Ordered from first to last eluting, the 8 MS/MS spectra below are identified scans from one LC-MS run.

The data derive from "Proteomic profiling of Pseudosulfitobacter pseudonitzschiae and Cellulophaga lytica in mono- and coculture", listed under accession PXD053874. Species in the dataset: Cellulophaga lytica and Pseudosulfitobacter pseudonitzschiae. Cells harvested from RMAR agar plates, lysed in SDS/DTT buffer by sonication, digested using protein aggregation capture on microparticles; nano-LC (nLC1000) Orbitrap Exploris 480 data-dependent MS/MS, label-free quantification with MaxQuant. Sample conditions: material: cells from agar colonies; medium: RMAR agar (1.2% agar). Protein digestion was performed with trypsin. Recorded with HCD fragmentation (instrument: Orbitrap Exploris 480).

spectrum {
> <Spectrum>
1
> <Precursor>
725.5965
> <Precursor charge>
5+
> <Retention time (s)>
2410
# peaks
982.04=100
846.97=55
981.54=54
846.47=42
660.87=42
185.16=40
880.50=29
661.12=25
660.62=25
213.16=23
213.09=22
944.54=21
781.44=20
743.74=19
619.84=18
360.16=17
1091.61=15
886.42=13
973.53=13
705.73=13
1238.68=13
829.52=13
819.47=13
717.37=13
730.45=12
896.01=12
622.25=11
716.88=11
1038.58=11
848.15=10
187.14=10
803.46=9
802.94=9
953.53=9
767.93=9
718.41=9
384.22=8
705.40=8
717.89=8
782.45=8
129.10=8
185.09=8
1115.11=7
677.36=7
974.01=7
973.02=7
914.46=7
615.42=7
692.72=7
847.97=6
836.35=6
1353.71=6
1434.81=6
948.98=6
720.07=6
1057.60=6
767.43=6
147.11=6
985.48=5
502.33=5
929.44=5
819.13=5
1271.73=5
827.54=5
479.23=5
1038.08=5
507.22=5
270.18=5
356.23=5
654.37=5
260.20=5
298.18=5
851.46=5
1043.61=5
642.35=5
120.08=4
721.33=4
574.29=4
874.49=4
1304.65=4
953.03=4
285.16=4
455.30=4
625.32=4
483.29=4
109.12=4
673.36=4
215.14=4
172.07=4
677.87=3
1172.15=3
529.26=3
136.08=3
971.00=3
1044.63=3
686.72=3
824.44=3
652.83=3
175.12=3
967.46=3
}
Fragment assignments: 880.50: y24+++, 781.44: y21+++, 743.74: y20+++, 886.42: b8+, 705.73: y19+++ iso1, 819.47: y22+++ iso1, 848.15: y23+++, 187.14: a2+, 705.40: y19+++, 1115.11: y20++, 1057.60: y19++, 985.48: b9+, 819.13: y22+++, 1271.73: y23++, 654.37: y6+, 642.35: b6+, 625.32: b6-NH3+, 215.14: b2+, 529.26: b5+, 175.12: y1+, 967.46: b9-H2O+
Best match: TLAENLEDVPSLIDGQDVIRPLENPIKATGHLR (highly likely, 90%)
Likely also present: VLGNVSAVYDITDKLNVVVR, 3+, precursor 725.41. Ions: 213.16: b2+, 270.18: b3+, 384.22: b4+, 483.29: b5+, 1434.81: y12+

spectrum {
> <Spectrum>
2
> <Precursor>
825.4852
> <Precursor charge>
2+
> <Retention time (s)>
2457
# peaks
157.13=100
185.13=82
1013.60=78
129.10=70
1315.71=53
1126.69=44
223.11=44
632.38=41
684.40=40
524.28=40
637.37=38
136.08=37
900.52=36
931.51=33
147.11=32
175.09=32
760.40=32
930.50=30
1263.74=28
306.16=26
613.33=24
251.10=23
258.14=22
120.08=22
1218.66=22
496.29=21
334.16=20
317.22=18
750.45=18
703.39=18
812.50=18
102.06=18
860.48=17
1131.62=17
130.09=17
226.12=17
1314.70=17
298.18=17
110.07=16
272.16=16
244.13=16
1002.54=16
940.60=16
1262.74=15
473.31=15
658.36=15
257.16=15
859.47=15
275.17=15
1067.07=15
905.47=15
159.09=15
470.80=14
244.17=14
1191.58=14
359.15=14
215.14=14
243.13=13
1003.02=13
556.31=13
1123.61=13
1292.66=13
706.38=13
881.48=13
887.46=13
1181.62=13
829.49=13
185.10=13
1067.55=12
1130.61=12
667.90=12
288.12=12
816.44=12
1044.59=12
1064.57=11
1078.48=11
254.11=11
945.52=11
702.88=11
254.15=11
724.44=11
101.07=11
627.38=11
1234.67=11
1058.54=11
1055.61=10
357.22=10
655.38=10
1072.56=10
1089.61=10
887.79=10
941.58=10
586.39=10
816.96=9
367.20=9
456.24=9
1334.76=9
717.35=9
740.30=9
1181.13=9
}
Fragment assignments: 1013.60: y10+, 129.10: y1-H2O+, 1126.69: y11+, 632.38: y12++, 524.28: b5+, 637.37: b6+, 900.52: y9+, 147.11: y1+, 1263.74: y12+, 496.29: a5+, 317.22: y3+, 750.45: b7+, 102.06: imm. E, 130.09: y1-NH3+, 298.18: b3-H2O+, 110.07: imm. H, 473.31: y5+, 658.36: b13-H2O++, 829.49: y8+, 185.10: b2-H2O+, 667.90: y13++, 1064.57: b10+, 724.44: y14++, 1234.67: b12+, 586.39: y6+, 816.96: p-NH3++
Best match: TTLAHILANELGVGIK (almost certain, 99%)

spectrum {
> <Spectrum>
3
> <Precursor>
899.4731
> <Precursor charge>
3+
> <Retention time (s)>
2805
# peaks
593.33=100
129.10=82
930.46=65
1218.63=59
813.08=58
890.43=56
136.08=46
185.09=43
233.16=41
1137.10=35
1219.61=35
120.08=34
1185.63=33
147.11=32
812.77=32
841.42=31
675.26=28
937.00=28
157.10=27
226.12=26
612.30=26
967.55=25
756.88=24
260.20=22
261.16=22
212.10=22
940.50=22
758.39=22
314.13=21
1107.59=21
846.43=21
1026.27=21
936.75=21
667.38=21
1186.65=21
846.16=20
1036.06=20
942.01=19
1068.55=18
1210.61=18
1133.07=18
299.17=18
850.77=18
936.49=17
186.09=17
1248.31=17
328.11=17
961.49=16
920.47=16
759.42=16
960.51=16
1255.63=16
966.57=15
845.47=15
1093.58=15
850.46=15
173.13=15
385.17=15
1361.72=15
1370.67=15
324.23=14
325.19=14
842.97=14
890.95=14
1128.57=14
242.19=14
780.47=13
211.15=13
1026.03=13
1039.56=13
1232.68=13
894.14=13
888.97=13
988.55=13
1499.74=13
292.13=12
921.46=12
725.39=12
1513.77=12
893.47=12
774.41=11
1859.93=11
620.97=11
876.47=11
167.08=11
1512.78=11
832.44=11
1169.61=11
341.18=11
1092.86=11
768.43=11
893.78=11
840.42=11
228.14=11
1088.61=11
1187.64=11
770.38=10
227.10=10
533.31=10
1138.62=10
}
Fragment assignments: 129.10: y1-H2O+, 1218.63: y21++, 136.08: imm. Y, 233.16: a2+, 1137.10: y20++, 120.08: imm. F, 147.11: y1+, 967.55: y17++, 260.20: y2+, 261.16: b2+, 1036.06: y18++, 1210.61: b21-NH3++, 1133.07: b19++, 920.47: y9+, 1093.58: y19++, 1128.57: y20-NH3++, 242.19: y2-H2O+, 888.97: b14++, 893.47: p-H2O+++, 832.44: b13++, 893.78: p-NH3+++
Best match: FLYSDHEIFLRELISNATDATLK (highly likely, 90%)

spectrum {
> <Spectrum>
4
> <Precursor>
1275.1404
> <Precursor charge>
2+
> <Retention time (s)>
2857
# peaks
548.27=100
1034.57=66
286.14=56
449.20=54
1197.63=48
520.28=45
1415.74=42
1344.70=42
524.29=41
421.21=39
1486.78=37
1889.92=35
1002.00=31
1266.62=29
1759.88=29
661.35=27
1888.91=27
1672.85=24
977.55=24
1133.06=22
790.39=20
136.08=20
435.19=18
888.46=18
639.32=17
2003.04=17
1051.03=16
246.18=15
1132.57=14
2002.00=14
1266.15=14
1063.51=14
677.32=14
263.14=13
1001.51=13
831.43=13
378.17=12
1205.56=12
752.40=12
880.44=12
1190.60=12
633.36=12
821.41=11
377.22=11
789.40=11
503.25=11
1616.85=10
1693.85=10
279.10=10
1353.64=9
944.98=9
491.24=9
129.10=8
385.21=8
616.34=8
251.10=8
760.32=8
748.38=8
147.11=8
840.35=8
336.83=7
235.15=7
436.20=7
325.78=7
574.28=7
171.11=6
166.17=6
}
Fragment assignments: 548.27: b5+, 1034.57: y9+, 286.14: b3+, 449.20: b4+, 1197.63: y10+, 520.28: a5+, 1415.74: y12+, 1344.70: y11+, 524.29: y4+, 421.21: a4+, 1486.78: y13+, 1889.92: y17+ iso1, 1002.00: y18++ iso1, 1266.62: p-NH3++, 1759.88: y16+, 661.35: b6+, 1888.91: y17+, 1672.85: y15+, 977.55: y8+, 1133.06: y20++ iso1, 790.39: b7+, 136.08: imm. Y, 639.32: y5+, 1051.03: y19++, 246.18: y2+, 1132.57: y20++, 2002.00: y18+, 1266.15: p-H2O++, 1063.51: b10+, 263.14: internal YV, 1001.51: y18++, 378.17: internal DYV, 1205.56: b12+, 752.40: y6+, 880.44: y16++, 633.36: a6+, 377.22: y3+, 279.10: internal DY, 129.10: y1-H2O+, 251.10: internal DY-CO, 147.11: y1+, 235.15: internal YV-CO, 171.11: b2+
Best match: GLDYVIESGEAAFYGPKLDFMVK (almost certain, 99%)

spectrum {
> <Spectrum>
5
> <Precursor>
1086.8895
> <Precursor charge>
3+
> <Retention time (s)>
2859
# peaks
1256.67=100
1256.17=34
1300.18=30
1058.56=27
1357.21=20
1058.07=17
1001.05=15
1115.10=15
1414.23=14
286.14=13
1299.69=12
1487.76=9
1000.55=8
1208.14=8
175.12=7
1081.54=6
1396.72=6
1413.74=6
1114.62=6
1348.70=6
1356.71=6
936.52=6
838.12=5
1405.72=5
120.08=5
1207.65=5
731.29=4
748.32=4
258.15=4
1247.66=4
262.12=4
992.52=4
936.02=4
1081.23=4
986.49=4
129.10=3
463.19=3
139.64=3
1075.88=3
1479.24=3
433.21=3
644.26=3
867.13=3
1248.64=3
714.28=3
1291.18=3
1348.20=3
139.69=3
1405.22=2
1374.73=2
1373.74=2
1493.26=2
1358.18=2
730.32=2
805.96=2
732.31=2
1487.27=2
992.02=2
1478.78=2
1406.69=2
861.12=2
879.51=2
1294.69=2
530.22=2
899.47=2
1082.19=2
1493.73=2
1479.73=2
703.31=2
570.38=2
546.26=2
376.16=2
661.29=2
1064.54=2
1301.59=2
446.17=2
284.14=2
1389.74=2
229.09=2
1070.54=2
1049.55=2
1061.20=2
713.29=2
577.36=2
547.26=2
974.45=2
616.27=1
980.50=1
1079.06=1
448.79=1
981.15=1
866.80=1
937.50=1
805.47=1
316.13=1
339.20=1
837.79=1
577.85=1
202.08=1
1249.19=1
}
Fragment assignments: 1256.17: y21++, 1300.18: y22++ iso1, 1058.56: y18++ iso1, 1058.07: y18++, 1001.05: y17++ iso1, 1414.23: y24++ iso1, 286.14: b3+, 1299.69: y22++, 1000.55: y17++, 1208.14: y20++ iso1, 175.12: y1+, 1413.74: y24++, 1114.62: y19++, 1348.70: y23-NH3++ iso1, 1356.71: y23++, 936.52: y16++ iso1, 1405.72: y24-NH3++ iso1, 120.08: imm. F, 1207.65: y20++, 731.29: b7-NH3+, 748.32: b7+, 258.15: a3+, 1247.66: y21-NH3++, 992.52: y17-NH3++ iso1, 936.02: y16++, 1081.23: p-NH3+++, 433.21: b4+, 644.26: b6-NH3+, 1291.18: y22-NH3++, 1348.20: y23-NH3++, 1405.22: y24-NH3++, 730.32: b7-H2O+, 1487.27: y25++, 992.02: y17-NH3++, 530.22: b5-NH3+, 570.38: y5+, 376.16: internal FNN, 661.29: b6+, 1049.55: y18-NH3++, 577.36: y10++, 547.26: b5+, 448.79: y8++, 805.47: y14++, 316.13: internal NNS
Best match: DGIFNNSPWIDENFNTLQAWGRIPLGKR (almost certain, 99%)

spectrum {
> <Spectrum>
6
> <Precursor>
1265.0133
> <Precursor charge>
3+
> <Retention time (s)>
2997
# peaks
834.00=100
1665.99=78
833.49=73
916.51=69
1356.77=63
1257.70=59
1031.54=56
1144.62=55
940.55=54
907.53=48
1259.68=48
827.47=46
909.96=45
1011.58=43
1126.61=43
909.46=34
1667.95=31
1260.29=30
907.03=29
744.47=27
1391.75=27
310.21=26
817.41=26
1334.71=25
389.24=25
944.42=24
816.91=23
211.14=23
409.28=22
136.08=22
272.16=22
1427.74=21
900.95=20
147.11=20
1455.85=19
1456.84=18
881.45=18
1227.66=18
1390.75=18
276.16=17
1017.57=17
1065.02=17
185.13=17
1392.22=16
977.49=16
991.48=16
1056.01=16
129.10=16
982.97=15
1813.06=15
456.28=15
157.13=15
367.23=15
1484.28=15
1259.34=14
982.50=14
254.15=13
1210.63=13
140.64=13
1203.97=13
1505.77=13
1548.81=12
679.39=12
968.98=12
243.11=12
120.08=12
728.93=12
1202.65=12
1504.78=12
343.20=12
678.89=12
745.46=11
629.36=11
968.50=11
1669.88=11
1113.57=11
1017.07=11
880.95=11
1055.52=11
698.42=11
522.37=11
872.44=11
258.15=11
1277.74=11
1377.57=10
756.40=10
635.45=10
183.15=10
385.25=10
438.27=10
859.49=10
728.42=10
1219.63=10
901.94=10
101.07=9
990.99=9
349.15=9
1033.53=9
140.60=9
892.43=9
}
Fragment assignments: 834.00: y15++ iso1, 1665.99: y15+, 833.49: y15++, 916.51: y8+, 1356.77: y12+, 1257.70: y11+, 1031.54: y9+, 1144.62: y10+, 940.55: b9+, 907.53: y16++ iso1, 1259.68: p-NH3+++ iso1, 827.47: b8+, 909.96: b17++ iso1, 1011.58: b10+, 1126.61: b11+, 909.46: b17++, 907.03: y16++, 744.47: y6+, 1391.75: y24++, 310.21: internal PLV, 817.41: b15++ iso1, 389.24: y3+, 816.91: b15++, 211.14: internal PL, 409.28: internal PLVV, 136.08: imm. Y, 272.16: b3+, 900.95: b17-NH3++, 147.11: y1+, 1455.85: y13+, 881.45: b16++ iso1, 1227.66: b12+, 1390.75: b13+, 276.16: y2+, 185.13: b2+, 1056.01: b19-NH3++, 129.10: y1-H2O+, 1813.06: y16+, 456.28: b5+, 157.13: a2+, 367.23: b4-H2O+, 1259.34: p-NH3+++, 254.15: b3-H2O+, 1210.63: b12-NH3+, 1505.77: b14+ iso1, 679.39: y12++ iso1, 243.11: internal NQ, 120.08: imm. F, 1504.78: b14+, 678.89: y12++, 629.36: y11++, 1017.07: y18++, 880.95: b16++, 1055.52: b19-H2O++, 698.42: b7+, 522.37: internal PLVVL, 872.44: b16-NH3++, 258.15: y2-H2O+, 635.45: internal PLVVLL, 183.15: internal PL-CO, 385.25: b4+, 438.27: b5-H2O+, 859.49: y7+, 728.42: y13++, 101.07: imm. Q, 990.99: b18++, 349.15: internal QGY
Best match: ALSLANKELADTYNQQGYFPLVVLLDGDKNILEK (almost certain, 99%)

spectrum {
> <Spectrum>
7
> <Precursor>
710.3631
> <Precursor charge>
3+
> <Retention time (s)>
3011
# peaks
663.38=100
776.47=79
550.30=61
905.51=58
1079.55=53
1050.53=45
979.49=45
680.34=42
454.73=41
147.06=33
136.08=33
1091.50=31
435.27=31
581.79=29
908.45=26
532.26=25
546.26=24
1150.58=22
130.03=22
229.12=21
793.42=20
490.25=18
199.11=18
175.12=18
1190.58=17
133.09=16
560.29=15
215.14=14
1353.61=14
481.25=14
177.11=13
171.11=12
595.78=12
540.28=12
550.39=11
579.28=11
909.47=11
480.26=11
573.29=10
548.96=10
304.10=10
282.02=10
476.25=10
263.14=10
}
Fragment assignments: 663.38: y5+, 776.47: y6+, 550.30: y4+, 905.51: y7+, 1079.55: y8+, 1050.53: b10+, 979.49: b9+, 680.34: b6+, 454.73: b8++, 435.27: y3+, 908.45: b8+, 1150.58: y9+, 229.12: internal ID, 793.42: b7+, 490.25: b9++, 175.12: y1+, 215.14: b2+, 1353.61: b12+, 481.25: b9-H2O++, 540.28: y8++, 480.26: b4+, 304.10: internal C[+71.0371]E
Best match: TIHQAEIDAAC[+71.0371]ELIDFLR (highly likely, 90%)

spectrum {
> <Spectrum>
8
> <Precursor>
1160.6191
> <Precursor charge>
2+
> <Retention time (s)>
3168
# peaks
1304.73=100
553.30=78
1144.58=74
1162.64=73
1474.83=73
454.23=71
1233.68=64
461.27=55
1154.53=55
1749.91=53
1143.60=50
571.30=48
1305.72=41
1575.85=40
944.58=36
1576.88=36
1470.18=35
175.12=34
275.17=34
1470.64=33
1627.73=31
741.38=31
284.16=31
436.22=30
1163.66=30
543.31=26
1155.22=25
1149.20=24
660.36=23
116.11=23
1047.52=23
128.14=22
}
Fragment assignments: 1304.73: y14+, 553.30: b6-H2O+, 1162.64: y12+, 1474.83: y16+, 454.23: b5-H2O+, 1233.68: y13+, 461.27: y5+, 1749.91: y18+, 571.30: b6+, 1575.85: y17+, 944.58: y10+, 275.17: y3+, 284.16: b3+, 543.31: a6+
Best match: SPVSTVC[+71.0371]TGLAASMGSILLSVGAK (highly likely, 90%)